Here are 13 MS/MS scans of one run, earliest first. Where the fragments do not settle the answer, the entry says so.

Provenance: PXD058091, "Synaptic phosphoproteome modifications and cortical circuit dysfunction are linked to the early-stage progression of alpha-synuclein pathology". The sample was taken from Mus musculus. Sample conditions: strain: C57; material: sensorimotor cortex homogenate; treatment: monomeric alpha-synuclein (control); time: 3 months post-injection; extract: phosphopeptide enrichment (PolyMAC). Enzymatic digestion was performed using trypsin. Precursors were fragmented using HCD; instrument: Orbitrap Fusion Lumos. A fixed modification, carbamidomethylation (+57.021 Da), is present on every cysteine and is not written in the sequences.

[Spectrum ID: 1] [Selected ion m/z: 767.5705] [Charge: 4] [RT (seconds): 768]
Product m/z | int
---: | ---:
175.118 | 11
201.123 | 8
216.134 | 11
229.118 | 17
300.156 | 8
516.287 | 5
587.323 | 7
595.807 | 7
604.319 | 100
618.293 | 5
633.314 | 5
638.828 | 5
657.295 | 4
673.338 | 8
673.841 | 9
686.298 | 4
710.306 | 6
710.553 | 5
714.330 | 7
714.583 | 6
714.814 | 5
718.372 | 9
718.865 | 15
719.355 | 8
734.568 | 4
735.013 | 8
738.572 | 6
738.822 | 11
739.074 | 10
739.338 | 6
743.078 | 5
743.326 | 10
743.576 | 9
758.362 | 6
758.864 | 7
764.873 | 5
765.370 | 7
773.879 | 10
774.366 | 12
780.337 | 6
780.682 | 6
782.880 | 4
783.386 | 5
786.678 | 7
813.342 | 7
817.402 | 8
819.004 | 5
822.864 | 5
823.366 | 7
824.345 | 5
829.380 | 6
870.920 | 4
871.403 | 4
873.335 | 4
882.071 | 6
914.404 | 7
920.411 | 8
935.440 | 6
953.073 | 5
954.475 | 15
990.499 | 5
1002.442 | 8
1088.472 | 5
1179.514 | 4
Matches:
  IDASKNEEDEGHS[Phospho]NSS[Phospho]PRHTEAAAAQR (low)
  IDASKNEEDEGHSNS[Phospho]S[Phospho]PRHTEAAAAQR (low)
Neutral mass: 3066.253 Da
Ion assignments, taking the likeliest candidate:
- y1, 175.118
- y5, 516.287
- y6, 587.323
- y8, 817.402
- y9, 954.475
- y11^2, 604.319
- b2, 229.118
- b3, 300.156
- b7, 758.362
- b9, 1002.442
- y11-NH3^2, 595.807
- y12-H3PO4^2, 638.828
- y15-H3PO4^2, 822.864
- a2, 201.123
- precursor-H3PO4^4, 743.078
- precursor-H3PO4^4+i, 743.326
- precursor-H3PO4^4+2i, 743.576
- y15-H3PO4^2+i, 823.366

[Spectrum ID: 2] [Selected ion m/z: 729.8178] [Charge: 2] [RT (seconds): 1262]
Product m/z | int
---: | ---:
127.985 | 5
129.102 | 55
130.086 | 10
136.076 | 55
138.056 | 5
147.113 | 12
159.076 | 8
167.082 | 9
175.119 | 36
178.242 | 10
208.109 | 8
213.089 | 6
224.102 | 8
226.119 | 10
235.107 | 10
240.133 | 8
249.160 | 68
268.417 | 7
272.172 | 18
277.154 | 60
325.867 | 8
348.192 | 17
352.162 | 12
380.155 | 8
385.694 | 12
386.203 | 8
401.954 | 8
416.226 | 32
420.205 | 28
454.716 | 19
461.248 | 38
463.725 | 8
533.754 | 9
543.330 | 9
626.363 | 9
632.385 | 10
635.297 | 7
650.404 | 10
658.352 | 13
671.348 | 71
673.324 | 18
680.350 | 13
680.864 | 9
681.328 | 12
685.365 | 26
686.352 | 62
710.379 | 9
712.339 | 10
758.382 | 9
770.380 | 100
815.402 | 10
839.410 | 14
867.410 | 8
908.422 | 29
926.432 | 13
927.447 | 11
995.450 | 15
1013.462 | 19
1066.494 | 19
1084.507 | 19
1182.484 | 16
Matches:
  IYASSS[Phospho]PPDTGQR (very high)
Calculated mass: 1457.6188 Da | Error: +1.5 ppm | Matched intensity: 45% | Neutral mass: 1457.621 Da
Ion assignments:
- y1, 175.119
- y4, 461.248
- y6, 673.324
- y7, 770.380
- y7^2, 385.694
- y11, 1182.484
- b2, 277.154
- b3, 348.192
- y8-H3PO4^2, 420.205
- y9-H3PO4, 926.432
- y9-H3PO4^2, 463.725
- y10-H3PO4, 1013.462
- y11-H3PO4, 1084.507
- a2, 249.160
- internal-AS, 159.076
- internal-PD, 213.089
- internal-YA, 235.107
- Imm-Y, 136.076

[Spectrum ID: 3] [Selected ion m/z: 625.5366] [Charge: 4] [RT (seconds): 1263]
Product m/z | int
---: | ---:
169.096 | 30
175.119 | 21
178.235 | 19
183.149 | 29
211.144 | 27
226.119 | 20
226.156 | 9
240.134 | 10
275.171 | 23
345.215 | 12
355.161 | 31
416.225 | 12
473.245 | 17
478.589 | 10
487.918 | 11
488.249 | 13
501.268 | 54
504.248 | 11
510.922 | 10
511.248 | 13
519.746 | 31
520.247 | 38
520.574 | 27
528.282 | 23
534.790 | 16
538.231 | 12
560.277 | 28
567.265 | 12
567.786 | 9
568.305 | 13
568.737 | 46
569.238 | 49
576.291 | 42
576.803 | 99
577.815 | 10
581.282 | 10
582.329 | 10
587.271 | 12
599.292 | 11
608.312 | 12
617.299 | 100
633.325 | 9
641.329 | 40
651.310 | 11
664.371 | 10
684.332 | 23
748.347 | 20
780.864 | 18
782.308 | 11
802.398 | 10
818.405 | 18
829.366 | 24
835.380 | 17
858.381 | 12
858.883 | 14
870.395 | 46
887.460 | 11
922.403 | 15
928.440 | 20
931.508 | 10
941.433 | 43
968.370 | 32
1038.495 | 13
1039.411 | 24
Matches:
  RAPSPTAHLHSGS[Phospho]PTSSMGSGSPGR (moderate)
  RAPSPTAHLHS[Phospho]GSPTSSMGSGSPGR (very low)
Neutral mass: 2498.117 Da
Ion assignments, taking the likeliest candidate:
- y1, 175.119
- y4, 416.225
- y5, 473.245
- y6, 560.277
- y7, 617.299
- y8, 748.347
- y10, 922.403
- b9, 931.508
- b10^2, 534.790
- y7-H2O, 599.292
- b13-H3PO4^2, 641.329

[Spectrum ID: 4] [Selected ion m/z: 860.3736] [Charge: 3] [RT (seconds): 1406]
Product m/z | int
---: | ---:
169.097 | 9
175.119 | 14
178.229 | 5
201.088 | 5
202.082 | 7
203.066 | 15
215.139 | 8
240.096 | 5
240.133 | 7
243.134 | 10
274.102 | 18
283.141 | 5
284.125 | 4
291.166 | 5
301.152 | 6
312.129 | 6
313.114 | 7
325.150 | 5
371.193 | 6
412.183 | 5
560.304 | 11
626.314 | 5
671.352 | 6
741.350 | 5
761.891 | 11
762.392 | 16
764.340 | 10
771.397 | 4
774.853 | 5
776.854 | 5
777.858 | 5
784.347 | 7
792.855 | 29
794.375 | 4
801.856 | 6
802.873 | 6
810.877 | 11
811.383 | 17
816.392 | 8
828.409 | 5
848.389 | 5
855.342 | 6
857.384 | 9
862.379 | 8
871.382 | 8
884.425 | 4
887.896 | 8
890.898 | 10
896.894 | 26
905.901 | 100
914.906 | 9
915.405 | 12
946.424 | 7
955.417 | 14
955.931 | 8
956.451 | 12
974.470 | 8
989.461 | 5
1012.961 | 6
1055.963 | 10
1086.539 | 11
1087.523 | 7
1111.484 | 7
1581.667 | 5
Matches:
  LEQSNVPEGPGS[Phospho]GTGDESSGPRGER (low)
  LEQSNVPEGPGSGT[Phospho]GDESSGPRGER (very low)
  LEQSNVPEGPGSGTGDESS[Phospho]GPRGER (very low)
  LEQSNVPEGPGSGTGDES[Phospho]SGPRGER (very low)
Neutral mass: 2578.099 Da
Ion assignments, taking the likeliest candidate:
- y1, 175.119
- y6, 671.352
- y9, 974.470
- b2, 243.134
- b3, 371.193
- y9-H2O, 956.451
- y16-H3PO4^2, 764.340
- y17-H3PO4^2, 792.855
- y18-H3PO4^2, 857.384
- y19-H3PO4^2, 905.901
- y22-H3PO4^2, 1055.963
- a2, 215.139
- internal-TGD, 274.102
- internal-SNV-H2O, 283.141
- internal-PEG, 284.125
- internal-SNV, 301.152

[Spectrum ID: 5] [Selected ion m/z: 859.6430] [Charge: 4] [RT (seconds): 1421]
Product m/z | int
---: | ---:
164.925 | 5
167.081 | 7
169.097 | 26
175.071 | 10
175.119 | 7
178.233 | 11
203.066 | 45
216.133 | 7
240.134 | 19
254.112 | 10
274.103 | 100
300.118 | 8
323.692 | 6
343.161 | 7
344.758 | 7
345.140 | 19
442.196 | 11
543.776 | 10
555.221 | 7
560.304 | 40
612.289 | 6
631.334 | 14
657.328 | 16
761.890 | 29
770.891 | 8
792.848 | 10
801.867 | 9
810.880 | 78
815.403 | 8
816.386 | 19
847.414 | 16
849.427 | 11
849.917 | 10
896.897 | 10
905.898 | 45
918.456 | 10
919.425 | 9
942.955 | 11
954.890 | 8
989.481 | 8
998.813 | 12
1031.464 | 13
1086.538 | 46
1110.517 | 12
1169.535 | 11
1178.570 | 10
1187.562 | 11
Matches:
  SDAAPAASDSKPSSAEPAPS[Phospho]SKETPAASEAPSSAAK (very low)
  SDAAPAASDSKPSSAEPAPSSKET[Phospho]PAASEAPSSAAK (very low)
  SDAAPAASDSKPSSAEPAPSS[Phospho]KETPAASEAPSSAAK (very low)
  SDAAPAASDSKPSS[Phospho]AEPAPSSKETPAASEAPSSAAK (very low)
Neutral mass: 3434.543 Da
Ion assignments, taking the likeliest candidate:
- y6, 560.304
- y7, 631.334
- y9, 847.414
- y10, 918.456
- y11, 989.481
- y12, 1086.538
- y12^2, 543.776
- y24^2, 1169.535
- b2, 203.066
- b3, 274.103
- b4, 345.140
- b5, 442.196
- y18-H3PO4^2, 849.427
- a2, 175.071
- internal-AP, 169.097
- internal-SK, 216.133
- internal-AAP, 240.134
- internal-PSSA, 343.161

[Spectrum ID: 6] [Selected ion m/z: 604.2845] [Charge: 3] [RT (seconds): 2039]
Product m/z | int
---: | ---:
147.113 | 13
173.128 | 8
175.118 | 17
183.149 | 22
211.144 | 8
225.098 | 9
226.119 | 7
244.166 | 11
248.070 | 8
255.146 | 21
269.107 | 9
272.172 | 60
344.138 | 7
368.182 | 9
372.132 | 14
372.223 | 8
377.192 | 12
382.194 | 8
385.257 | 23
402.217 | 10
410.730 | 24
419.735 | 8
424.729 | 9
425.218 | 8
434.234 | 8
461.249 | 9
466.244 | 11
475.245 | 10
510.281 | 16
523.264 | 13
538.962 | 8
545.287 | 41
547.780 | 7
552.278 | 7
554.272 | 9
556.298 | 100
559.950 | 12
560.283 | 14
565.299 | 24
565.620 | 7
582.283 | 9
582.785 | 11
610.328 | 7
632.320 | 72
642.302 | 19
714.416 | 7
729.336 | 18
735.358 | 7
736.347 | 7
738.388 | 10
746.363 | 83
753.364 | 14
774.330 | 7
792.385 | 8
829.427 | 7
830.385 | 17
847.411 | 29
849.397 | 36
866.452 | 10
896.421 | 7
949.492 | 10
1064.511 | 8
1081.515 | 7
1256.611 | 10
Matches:
  KLMHS[Phospho]SSLTNSCIPR (low)
  KLMHSS[Phospho]SLTNSCIPR (very low)
  KLMHSSS[Phospho]LTNSCIPR (very low)
Neutral mass: 1809.832 Da
Ion assignments, taking the likeliest candidate:
- y1, 175.118
- y2, 272.172
- y3, 385.257
- y4, 545.287
- y5, 632.320
- y6, 746.363
- y7, 847.411
- b4, 510.281
- y2-NH3, 255.146
- y6-NH3, 729.336
- y7-NH3, 830.385
- y13-H3PO4^2, 736.347
- b7-H3PO4^2, 377.192
- b8-H3PO4, 866.452
- internal-IP-CO, 183.149
- internal-IP, 211.144
- internal-SC, 248.070
- internal-MH, 269.107
- internal-LMH, 382.194

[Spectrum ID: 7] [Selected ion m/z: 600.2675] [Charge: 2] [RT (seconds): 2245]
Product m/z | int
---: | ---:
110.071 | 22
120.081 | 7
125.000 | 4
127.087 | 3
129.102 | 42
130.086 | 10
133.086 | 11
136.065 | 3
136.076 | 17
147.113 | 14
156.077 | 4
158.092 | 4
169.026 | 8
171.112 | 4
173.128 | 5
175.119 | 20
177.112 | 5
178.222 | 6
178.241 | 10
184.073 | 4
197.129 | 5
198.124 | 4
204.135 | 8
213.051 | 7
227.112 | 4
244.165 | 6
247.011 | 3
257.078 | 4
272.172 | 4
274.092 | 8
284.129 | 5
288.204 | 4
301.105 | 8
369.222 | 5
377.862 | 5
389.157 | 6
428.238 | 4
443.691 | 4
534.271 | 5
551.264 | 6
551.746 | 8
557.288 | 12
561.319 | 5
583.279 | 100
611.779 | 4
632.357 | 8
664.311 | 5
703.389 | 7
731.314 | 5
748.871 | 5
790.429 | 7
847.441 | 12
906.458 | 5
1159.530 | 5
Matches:
  GS[Phospho]GAGSAALCLR (high)
Calculated mass: 1198.5166 Da | Error: +3.2 ppm | Matched intensity: 14% | Neutral mass: 1198.520 Da
Ion assignments:
- y1, 175.119
- y2, 288.204
- y4, 561.319
- y5, 632.357
- y6, 703.389
- y7, 790.429
- y8, 847.441
- y1-NH3, 158.092
- b3-H3PO4, 184.073

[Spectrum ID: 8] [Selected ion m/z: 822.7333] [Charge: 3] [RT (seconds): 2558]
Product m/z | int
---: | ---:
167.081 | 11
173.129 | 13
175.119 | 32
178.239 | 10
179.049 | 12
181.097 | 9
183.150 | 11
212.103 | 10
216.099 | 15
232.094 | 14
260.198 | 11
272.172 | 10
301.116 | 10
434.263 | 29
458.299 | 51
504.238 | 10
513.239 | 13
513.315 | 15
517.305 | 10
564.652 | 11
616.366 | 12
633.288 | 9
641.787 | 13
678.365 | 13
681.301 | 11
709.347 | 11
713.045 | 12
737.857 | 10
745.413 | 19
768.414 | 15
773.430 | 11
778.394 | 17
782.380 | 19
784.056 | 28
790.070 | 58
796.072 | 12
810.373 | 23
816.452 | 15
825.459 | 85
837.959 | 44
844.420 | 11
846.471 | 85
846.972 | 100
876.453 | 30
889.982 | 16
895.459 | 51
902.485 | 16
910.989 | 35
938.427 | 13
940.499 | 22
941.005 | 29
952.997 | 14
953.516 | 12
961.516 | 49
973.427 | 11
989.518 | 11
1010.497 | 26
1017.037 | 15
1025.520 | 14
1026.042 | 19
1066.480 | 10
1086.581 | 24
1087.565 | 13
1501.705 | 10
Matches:
  SGSSQTEPYLERPS[Phospho]PTRPLQR (high)
Calculated mass: 2465.1700 Da | Error: +3.3 ppm | Matched intensity: 38% | Neutral mass: 2465.178 Da
Ion assignments:
- y1, 175.119
- y4, 513.315
- y7^2, 434.263
- y14^2, 895.459
- y16^2, 1010.497
- b3, 232.094
- y9-H3PO4^2, 517.305
- y14-H3PO4^2, 846.471
- y15-H3PO4^2, 910.989
- y16-H3PO4^2, 961.516
- b4-H2O, 301.116
- b14-H3PO4, 1501.705
- precursor-H3PO4^3, 790.070
- y14-H3PO4^2+i, 846.972

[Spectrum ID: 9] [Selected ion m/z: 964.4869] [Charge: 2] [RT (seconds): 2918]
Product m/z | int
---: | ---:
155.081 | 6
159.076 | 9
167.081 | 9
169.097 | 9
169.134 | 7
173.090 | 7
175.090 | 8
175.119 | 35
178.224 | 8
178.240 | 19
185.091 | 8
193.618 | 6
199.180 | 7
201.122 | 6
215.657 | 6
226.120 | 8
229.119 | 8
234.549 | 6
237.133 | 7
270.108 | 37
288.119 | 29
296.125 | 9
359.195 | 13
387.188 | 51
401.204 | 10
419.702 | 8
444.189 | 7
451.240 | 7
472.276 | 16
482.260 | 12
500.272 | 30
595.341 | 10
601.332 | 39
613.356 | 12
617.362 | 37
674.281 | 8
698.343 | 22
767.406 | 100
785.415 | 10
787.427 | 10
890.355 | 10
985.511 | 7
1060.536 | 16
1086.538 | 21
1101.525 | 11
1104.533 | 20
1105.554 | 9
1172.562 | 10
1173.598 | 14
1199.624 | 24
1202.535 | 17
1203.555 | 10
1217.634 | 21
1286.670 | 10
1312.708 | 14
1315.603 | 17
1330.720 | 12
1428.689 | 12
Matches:
  GTEVIIITTDTS[Phospho]PSGTKK (moderate)
  GTEVIIITTDT[Phospho]SPSGTKK (very low)
Neutral mass: 1926.959 Da
Ion assignments, taking the likeliest candidate:
- y6, 617.362
- y11, 1202.535
- y13, 1428.689
- b2, 159.076
- b3, 288.119
- b4, 387.188
- b5, 500.272
- b6, 613.356
- y8-H3PO4, 787.427
- y12-H3PO4, 1217.634
- y13-H3PO4, 1330.720
- b3-H2O, 270.108
- b5-H2O, 482.260
- b6-H2O, 595.341
- a4, 359.195
- a5, 472.276

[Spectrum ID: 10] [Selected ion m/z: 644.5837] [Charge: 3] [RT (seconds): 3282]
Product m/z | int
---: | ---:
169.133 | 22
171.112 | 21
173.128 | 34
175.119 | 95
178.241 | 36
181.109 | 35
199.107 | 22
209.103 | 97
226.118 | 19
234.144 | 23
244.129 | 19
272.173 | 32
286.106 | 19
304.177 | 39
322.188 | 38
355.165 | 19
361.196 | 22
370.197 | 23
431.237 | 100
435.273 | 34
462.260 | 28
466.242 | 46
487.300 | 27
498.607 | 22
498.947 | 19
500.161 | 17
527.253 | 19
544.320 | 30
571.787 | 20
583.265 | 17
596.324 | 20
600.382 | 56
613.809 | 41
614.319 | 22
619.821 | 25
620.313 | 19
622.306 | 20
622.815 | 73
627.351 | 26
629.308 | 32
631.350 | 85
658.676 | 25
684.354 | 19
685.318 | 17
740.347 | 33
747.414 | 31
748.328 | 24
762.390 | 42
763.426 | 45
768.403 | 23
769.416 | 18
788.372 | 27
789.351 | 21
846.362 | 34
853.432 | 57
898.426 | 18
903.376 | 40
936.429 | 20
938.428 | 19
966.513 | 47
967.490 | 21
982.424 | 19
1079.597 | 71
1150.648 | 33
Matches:
  S[Phospho]CSLDLGDTGGCYGYAR (moderate)
  SCS[Phospho]LDLGDTGGCYGYAR (very low)
  SCSLDLGDT[Phospho]GGCYGYAR (very low)
Neutral mass: 1930.729 Da
Ion assignments, taking the likeliest candidate:
- y1, 175.119
- y4, 466.242
- y5, 629.308
- y7, 846.362
- y8, 903.376

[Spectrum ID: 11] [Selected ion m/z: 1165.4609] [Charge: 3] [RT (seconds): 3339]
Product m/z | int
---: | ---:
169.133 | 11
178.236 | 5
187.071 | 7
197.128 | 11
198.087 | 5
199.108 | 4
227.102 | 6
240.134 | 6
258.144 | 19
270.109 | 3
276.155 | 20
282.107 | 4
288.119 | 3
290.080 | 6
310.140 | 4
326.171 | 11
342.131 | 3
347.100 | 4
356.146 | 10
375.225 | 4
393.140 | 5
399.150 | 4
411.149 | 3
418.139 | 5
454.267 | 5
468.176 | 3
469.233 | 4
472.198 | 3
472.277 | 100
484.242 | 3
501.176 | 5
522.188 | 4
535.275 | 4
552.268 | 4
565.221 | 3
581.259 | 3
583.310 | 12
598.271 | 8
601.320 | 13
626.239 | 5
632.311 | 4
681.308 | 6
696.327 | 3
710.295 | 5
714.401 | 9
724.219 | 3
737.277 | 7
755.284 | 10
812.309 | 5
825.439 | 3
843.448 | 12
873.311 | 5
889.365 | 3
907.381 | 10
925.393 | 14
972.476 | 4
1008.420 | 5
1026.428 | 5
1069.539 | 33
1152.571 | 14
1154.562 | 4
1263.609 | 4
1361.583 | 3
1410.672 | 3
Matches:
  GSAES[Phospho]PDEGITTTEGEGECEQT[Phospho]PEELEPVEK (moderate)
  GS[Phospho]AESPDEGITTTEGEGECEQT[Phospho]PEELEPVEK (very low)
Neutral mass: 3493.361 Da
Ion assignments, taking the likeliest candidate:
- y2, 276.155
- y3, 375.225
- y4, 472.277
- y5, 601.320
- y6, 714.401
- y7, 843.448
- y9, 1069.539
- y9^2, 535.275
- b7, 724.219
- y2-H2O, 258.144
- y4-H2O, 454.267
- y5-H2O, 583.310
- y7-H2O, 825.439
- y10-H3PO4, 1152.571
- y11-NH3, 1361.583
- b3-H2O, 198.087
- b7-H3PO4, 626.239
- b8-H3PO4, 755.284
- b9-H3PO4, 812.309
- b10-H3PO4, 925.393
- b11-H3PO4, 1026.428
- internal-PV-CO, 169.133
- internal-EG, 187.071
- internal-PV, 197.128
- internal-PE-CO, 199.108
- internal-PE, 227.102
- internal-SAE-H2O, 270.109
- internal-SAE, 288.119
- internal-EC, 290.080
- internal-EPV, 326.171
- internal-PDE, 342.131
- internal-GEC, 347.100
- internal-PEE, 356.146
- internal-PDEG, 399.150
- internal-CEQ, 418.139
- internal-PEEL, 469.233
- internal-PEELE, 598.271

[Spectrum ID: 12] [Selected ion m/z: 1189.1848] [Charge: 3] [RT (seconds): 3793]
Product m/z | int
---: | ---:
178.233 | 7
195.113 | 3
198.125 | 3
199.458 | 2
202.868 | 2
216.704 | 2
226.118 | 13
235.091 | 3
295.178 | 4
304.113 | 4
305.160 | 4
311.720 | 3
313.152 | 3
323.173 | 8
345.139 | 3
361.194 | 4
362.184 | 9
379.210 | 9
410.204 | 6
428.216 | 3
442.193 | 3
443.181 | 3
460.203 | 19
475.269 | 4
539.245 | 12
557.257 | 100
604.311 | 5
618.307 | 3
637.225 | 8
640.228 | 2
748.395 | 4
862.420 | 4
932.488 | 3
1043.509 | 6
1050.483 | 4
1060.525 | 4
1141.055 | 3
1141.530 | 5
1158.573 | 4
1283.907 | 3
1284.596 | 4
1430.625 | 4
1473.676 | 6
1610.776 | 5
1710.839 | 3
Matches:
  QLHIEGAS[Phospho]LELSDDDTESKTSDVNDTQPPQSE (very low)
  QLHIEGASLELSDDDTESKTS[Phospho]DVNDTQPPQSE (very low)
  QLHIEGASLELS[Phospho]DDDTESKTSDVNDTQPPQSE (very low)
  QLHIEGASLELSDDDTES[Phospho]KTSDVNDTQPPQSE (very low)
Neutral mass: 3564.533 Da
Ion assignments, taking the likeliest candidate:
- y2, 235.091
- y4, 460.203
- y5, 557.257
- b3, 379.210
- b13, 1473.676
- y3-H2O, 345.139
- y4-H2O, 442.193
- y4-NH3, 443.181
- y5-H2O, 539.245
- b3-H2O, 361.194
- b3-NH3, 362.184
- b4-NH3, 475.269
- b5-NH3, 604.311
- b10-H3PO4, 1060.525
- internal-PP, 195.113
- internal-QP-CO, 198.125
- internal-QP, 226.118
- internal-TSD, 304.113
- internal-PQS, 313.152
- internal-QPP, 323.173
- internal-PPQS, 410.204

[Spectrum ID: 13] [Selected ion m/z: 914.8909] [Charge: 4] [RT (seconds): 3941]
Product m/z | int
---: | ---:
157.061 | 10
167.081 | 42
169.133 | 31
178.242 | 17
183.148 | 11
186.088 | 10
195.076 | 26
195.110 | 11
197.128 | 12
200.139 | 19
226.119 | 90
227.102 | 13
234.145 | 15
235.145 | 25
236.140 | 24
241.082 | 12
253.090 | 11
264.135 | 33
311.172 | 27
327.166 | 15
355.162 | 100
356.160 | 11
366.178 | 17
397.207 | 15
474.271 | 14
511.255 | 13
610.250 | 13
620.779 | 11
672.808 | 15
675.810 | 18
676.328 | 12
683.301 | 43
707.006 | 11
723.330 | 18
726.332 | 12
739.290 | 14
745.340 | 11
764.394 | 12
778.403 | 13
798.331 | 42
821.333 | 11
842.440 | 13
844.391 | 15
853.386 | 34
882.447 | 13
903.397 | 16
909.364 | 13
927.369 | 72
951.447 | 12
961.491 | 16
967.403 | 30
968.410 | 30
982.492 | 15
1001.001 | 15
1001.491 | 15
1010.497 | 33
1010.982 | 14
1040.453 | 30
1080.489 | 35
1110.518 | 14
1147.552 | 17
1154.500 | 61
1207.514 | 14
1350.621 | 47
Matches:
  YVS[Phospho]SDGTEKEEVTMQGMPQEPVNIEDGDNYSK (low)
  YVSS[Phospho]DGTEKEEVTMQGMPQEPVNIEDGDNYSK (very low)
  YVSSDGT[Phospho]EKEEVTMQGMPQEPVNIEDGDNYSK (very low)
Neutral mass: 3655.534 Da
Ion assignments, taking the likeliest candidate:
- y2, 234.145
- y3, 397.207
- y4, 511.255
- y6, 683.301
- y7, 798.331
- y8, 927.369
- y9, 1040.453
- y10, 1154.500
- y12, 1350.621
- y12^2, 675.810
- y8-H2O, 909.364
- b8-H3PO4, 821.333
- b11-H3PO4, 1207.514
- a2, 235.145
- internal-PVN, 311.172
- internal-PQE, 355.162